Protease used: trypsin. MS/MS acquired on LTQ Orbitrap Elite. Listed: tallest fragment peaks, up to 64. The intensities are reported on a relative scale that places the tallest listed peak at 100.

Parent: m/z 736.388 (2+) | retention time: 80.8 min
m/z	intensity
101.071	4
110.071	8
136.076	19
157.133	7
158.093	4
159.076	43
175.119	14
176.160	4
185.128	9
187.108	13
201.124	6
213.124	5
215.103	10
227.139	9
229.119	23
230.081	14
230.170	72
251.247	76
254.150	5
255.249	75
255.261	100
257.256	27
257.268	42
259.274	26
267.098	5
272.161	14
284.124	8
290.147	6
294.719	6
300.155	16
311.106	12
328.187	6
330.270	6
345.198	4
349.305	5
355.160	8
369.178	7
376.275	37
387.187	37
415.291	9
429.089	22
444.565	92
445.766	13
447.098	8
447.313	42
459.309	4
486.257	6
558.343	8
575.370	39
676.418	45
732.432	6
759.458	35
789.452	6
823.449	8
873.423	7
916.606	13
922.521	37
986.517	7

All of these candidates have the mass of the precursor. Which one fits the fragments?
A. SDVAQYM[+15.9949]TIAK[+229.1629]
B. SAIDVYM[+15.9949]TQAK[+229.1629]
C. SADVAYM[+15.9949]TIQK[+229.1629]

SAIDVYM[+15.9949]TQAK[+229.1629], choice B. Matched b and y ion counts: 2 for A, 10 for B and 2 for C.

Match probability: 0.99
What each peak is: 376.28 is y1, 447.31 is y2, 575.37 is y3, 676.42 is y4, 823.45 is y5, 986.52 is y6, 159.08 is b2, 272.16 is b3, 387.19 is b4, 486.26 is b5, 558.34 is y3-NH3, 759.46 is y5-CH4SO, 922.52 is y6-CH4SO, 254.15 is b3-H2O, 369.18 is b4-H2O, 300.16 is internal AID, 328.19 is internal IDV, 101.07 is immonium Q, 136.08 is immonium Y, 230.17 is whole tag